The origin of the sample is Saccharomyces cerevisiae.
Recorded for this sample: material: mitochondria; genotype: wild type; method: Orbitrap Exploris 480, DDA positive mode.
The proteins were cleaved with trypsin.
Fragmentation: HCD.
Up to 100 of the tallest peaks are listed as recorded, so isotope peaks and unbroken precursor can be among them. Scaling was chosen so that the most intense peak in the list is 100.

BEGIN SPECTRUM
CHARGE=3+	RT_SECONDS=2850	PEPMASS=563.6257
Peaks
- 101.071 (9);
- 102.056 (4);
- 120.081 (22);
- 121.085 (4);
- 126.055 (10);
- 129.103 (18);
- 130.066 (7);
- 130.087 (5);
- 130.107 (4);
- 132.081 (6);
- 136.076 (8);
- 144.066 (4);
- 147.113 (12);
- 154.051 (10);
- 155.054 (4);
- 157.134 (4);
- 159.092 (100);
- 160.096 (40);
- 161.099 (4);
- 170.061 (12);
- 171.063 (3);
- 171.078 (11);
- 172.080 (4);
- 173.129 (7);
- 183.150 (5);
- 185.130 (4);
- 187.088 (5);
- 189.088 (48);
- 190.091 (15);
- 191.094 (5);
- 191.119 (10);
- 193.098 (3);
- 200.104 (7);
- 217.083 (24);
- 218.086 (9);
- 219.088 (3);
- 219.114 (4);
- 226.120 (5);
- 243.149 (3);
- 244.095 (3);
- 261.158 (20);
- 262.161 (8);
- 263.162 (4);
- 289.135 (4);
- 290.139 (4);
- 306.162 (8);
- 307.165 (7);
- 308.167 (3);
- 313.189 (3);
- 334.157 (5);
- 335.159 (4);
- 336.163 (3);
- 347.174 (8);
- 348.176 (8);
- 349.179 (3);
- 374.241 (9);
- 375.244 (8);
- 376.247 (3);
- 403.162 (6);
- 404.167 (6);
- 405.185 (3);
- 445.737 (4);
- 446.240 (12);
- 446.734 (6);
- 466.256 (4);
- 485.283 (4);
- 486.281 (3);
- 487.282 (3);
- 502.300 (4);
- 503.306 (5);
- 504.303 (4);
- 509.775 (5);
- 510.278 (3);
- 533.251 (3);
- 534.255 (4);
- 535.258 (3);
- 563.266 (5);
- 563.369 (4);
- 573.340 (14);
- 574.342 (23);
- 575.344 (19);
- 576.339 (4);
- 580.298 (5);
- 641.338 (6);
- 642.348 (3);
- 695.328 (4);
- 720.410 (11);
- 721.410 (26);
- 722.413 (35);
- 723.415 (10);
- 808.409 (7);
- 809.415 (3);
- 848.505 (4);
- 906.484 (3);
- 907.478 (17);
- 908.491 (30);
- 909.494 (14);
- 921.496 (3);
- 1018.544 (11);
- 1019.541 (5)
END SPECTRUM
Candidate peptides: {"IANEGWPILDNPHGR": 0.99}
PTMs: none | Molecular formula: C75H113N23O22 | Monoisotopic mass: 1687.8431 Da | Intensity explained: 17% | Bond coverage: 7 of 14 | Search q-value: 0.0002 | From protein: DnaJ protein homolog XDJ1 (XDJ1, P39102) | Protein's organism: Saccharomyces cerevisiae | Measured neutral mass: 1687.855 Da
Assignments:
159.09: imm. W
1018.54: y9
808.41: y7
1019.54: y9 iso1
509.78: y9^2+
580.30: y5
157.13: a2
695.33: y6
102.06: imm. E
466.26: y4
185.13: b2
510.28: y9^2+ iso1
809.42: y7 iso1
921.50: y8